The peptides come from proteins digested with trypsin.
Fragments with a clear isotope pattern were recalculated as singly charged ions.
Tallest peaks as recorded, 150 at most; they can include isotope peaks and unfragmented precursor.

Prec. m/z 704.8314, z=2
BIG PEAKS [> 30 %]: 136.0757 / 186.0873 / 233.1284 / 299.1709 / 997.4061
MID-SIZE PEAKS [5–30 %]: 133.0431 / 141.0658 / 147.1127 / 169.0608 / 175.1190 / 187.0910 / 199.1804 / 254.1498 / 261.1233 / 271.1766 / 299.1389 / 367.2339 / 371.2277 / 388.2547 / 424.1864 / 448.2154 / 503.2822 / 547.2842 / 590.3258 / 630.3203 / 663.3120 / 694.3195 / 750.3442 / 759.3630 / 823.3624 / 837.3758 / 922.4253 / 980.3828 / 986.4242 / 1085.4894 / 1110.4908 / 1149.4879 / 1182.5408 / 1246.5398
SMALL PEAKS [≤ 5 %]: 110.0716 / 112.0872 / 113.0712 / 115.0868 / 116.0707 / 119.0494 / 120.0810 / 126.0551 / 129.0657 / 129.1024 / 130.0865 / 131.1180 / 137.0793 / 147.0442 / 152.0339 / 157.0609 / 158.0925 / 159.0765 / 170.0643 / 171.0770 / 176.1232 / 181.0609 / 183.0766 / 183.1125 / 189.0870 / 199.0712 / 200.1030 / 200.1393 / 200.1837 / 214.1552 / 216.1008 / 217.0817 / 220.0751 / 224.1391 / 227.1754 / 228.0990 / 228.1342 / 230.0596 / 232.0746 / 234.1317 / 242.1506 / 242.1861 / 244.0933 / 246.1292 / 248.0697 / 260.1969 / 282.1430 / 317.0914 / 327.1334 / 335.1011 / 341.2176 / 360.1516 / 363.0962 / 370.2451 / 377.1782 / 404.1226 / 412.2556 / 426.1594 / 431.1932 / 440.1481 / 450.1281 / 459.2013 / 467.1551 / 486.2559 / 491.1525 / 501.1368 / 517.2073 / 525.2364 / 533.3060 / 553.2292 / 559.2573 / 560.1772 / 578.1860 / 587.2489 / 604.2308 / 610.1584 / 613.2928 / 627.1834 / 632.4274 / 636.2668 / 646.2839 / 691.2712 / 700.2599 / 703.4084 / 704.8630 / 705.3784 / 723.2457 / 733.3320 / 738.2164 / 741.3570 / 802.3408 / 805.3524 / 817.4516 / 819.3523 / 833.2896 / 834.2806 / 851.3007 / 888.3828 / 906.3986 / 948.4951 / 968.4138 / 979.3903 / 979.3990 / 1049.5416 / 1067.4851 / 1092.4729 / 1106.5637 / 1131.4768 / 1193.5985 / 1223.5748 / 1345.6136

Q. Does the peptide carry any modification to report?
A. Yes. On the peptide: carbamidomethylation on C5 and carbamidomethylation on C8.

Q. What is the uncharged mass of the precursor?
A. Using (m/z − 1.00728) × 2, the mass is 1407.648 Da.

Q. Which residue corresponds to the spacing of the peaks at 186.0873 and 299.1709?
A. Taking the difference yields 113.0836, in agreement with leucine or isoleucine (L/I), residue mass 113.0841.

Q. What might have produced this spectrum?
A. ANLLC(+57.02)SSC(+57.02)DQLK - 0.99

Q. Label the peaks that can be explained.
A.
147.1127,y1
260.1969,y2
388.2547,y3
503.2822,y4
663.3120,y5
750.3442,y6
837.3758,y7
997.4061,y8
1110.4908,y9
1223.5748,y10
186.0873,b2
299.1709,b3
412.2556,b4
129.1024,y1-H2O
130.0865,y1-NH3
242.1861,y2-H2O
370.2451,y3-H2O
371.2277,y3-NH3
486.2559,y4-NH3
646.2839,y5-NH3
979.3903,y8-H2O
980.3828,y8-NH3
1092.4729,y9-H2O
169.0608,b2-NH3
282.1430,b3-NH3
158.0925,a2
271.1766,a3
199.1804,internal-LL-CO
200.1393,internal-NL-CO
214.1552,internal-QL-CO
220.0751,internal-C(+57.02)S-CO
227.1754,internal-LL
228.1342,internal-NL
230.0596,internal-C(+57.02)S-H2O
242.1506,internal-QL
244.0933,internal-DQ
248.0697,internal-C(+57.02)S
317.0914,internal-C(+57.02)SS-H2O
335.1011,internal-C(+57.02)SS
341.2176,internal-NLL
363.0962,internal-SC(+57.02)D
404.1226,internal-C(+57.02)DQ
450.1281,internal-SSC(+57.02)D
491.1525,internal-SC(+57.02)DQ
517.2073,internal-C(+57.02)DQL
133.0431,imm(C(cam))
170.0643,b2-NH3 isotope
187.0910,b2 isotope
200.1837,internal-LL-CO isotope

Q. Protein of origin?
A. Selenoprotein F (LOC118263809, A0A9R0EG55, Spodoptera frugiperda), residues 35 to 46.

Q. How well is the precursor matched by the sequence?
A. The computed m/z is 704.8316; the error is therefore -0.3 ppm.

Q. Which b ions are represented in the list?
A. b2, b3 and b4.

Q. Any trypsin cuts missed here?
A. Count: 0.